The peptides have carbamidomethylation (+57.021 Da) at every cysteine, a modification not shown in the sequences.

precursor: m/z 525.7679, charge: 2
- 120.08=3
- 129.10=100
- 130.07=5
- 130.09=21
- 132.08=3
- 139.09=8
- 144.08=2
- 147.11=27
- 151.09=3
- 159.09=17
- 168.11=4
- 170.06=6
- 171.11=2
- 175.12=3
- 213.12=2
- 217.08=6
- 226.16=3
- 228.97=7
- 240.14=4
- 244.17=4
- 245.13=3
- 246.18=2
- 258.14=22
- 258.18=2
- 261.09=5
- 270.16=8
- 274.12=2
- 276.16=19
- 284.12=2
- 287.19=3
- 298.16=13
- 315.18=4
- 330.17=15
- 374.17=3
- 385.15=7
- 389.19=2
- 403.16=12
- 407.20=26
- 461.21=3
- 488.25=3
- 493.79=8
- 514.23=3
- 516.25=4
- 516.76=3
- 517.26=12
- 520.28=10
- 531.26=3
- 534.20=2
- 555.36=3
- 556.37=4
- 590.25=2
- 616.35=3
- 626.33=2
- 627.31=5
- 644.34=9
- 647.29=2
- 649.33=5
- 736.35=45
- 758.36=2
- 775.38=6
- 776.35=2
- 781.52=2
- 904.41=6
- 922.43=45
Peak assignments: {"147.11": "y1", "276.16": "y2", "407.20": "y3", "520.28": "y4", "649.33": "y5", "736.35": "y6", "922.43": "y7", "315.18": "b2", "531.26": "b4", "644.34": "b5", "775.38": "b6", "904.41": "b7", "129.10": "y1-18", "130.09": "y1-17", "258.14": "y2-18", "389.19": "y3-18", "298.16": "b2-17", "514.23": "b4-17", "626.33": "b5-18", "627.31": "b5-17", "758.36": "b6-17", "287.19": "a2", "616.35": "a5", "516.76": "parent-18(2+)", "517.26": "parent-17(2+)", "217.08": "internal SE", "245.13": "internal IM", "261.09": "internal ME", "274.12": "internal WS", "330.17": "internal SEI", "374.17": "internal EIM", "385.15": "internal WSE-18", "403.16": "internal WSE", "461.21": "internal SEIM", "516.25": "internal WSEI", "159.09": "immonium W"}
Hits: {"KWSEIMEK": "99%"}
Modified residues: none
Theoretical neutral mass: 1049.5216 Da
Share of listed intensity explained: 82%
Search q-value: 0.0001
Measured neutral mass: 1049.521 Da
Residues the ladder does not order: none

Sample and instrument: Recorded for this sample: organism: Metallosphaera javensis; material: whole cells; treatment: none (host monoculture). Proteins were digested with trypsin. Tandem mass spectra were obtained on Orbitrap Exploris 480 by means of HCD fragmentation.